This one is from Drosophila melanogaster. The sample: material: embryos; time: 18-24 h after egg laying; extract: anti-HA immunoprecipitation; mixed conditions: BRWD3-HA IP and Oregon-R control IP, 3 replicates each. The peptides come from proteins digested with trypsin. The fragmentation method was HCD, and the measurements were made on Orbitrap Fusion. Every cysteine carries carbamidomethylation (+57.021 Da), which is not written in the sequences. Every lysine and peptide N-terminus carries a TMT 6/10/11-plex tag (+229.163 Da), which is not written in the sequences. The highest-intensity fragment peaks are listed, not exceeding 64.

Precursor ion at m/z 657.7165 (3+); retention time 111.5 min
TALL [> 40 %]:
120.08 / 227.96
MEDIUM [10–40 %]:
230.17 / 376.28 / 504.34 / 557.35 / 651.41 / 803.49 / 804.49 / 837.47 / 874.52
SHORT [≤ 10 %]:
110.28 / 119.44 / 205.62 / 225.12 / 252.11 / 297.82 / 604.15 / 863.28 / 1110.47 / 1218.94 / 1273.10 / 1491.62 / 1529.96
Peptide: LVDVFALFGEFQK
How sure: very strong
Next best: nothing close
Theoretical neutral mass: 1970.1283 Da
Precursor mass error: -0.3 ppm
Intensity explained: 66%
Precursor neutral mass: 1970.128 Da
Order not shown by the fragments: L1-D3, V4-F5, L7-F8, G9-E10
Peaks accounted for:
  120.08 imm F
  557.35 b3
  376.28 y1
  874.52 b6
  837.47 y5
  230.17 whole tag
  803.49 b5
  504.34 y2
  651.41 y3